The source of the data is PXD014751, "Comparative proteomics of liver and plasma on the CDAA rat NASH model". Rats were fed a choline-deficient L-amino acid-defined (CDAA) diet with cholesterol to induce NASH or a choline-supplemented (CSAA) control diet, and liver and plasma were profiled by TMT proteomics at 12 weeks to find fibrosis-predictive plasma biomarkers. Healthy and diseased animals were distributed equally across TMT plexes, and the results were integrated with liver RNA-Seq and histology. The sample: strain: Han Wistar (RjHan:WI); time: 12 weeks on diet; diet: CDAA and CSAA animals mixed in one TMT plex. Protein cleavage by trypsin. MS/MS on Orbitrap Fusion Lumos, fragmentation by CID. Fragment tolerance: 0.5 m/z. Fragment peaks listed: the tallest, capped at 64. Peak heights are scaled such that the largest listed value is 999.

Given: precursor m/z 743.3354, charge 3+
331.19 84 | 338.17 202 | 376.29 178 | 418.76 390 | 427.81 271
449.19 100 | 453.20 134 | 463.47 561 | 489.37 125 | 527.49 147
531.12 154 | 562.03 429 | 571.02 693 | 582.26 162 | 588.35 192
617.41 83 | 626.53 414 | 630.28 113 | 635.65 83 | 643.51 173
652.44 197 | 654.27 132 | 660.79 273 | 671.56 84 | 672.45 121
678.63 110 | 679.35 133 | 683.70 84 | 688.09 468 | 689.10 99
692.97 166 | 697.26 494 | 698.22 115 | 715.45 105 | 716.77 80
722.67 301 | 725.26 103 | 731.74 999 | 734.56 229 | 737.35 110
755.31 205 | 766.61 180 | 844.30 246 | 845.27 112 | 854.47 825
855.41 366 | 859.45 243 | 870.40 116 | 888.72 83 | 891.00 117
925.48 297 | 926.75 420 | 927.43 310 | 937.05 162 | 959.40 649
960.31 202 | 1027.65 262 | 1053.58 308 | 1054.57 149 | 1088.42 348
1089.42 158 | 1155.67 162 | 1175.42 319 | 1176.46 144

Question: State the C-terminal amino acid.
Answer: The residue is arginine (R).

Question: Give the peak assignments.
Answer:
338.17,y2 +YR
453.20,y3 +D
582.26,y4 +E
697.26,y5 +D
844.30,y6 +F
959.40,y7 +D
1088.42,y8 +E
1175.42,y9 +S
588.35,y9++
652.44,y10++ +Q
688.09,y11++ +A
654.27,b3 +(tmt)-NYF
755.31,b4 +T
854.47,b5 +V
925.48,b6 +A
1053.58,b7 +Q
571.02,b8++ +S
635.65,b9++ +E
692.97,b10++ +D
766.61,b11++ +F
888.72,b13++ +DE
1027.65,b15++ +DY
562.03,b8-H2O++
937.05,b14-H2O++
626.53,b9-H2O++ or a3
698.22,y5 isotope
845.27,y6 isotope
855.41,b5 isotope
960.31,y7 isotope
1054.57,b7 isotope
1089.42,y8 isotope
1176.46,y9 isotope

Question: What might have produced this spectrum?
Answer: (tmt)-NYFTVAQSEDFDEDYR (0.99)